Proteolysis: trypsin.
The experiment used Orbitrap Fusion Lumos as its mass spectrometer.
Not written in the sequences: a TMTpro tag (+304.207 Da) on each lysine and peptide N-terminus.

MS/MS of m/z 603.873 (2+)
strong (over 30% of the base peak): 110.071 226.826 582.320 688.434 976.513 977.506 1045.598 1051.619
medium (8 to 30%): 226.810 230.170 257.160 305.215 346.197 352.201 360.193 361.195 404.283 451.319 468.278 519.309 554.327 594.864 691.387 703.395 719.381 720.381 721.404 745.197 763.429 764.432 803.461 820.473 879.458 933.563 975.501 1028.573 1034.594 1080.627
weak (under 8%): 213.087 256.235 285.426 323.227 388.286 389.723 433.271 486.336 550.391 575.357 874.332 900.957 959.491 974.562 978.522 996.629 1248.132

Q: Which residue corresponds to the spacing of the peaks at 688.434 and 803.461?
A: That is a gap of 115.027, so it matches aspartate (D) (residue mass 115.027).

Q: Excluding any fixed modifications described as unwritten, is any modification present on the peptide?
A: Modifications to report: none.

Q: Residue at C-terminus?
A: The residue is arginine (R).

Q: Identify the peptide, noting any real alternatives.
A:
1. VDTTVLVR (99%)

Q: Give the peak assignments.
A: y4 (486.336) | y6 +TT (688.434) | y7 +D (803.461) | b1 +V (404.283) | b2 +D (519.309) | b4 +TT (721.404) | b5 +V (820.473) | b6 +L (933.563) | y2-17 (257.160) | b4-18 (703.395) | prec-18^2 (594.864) | tag ion (305.215)

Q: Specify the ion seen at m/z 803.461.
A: m/z 803.461 is due to y7, that is, the last 7 residues (DTTVLVR), charge 1+.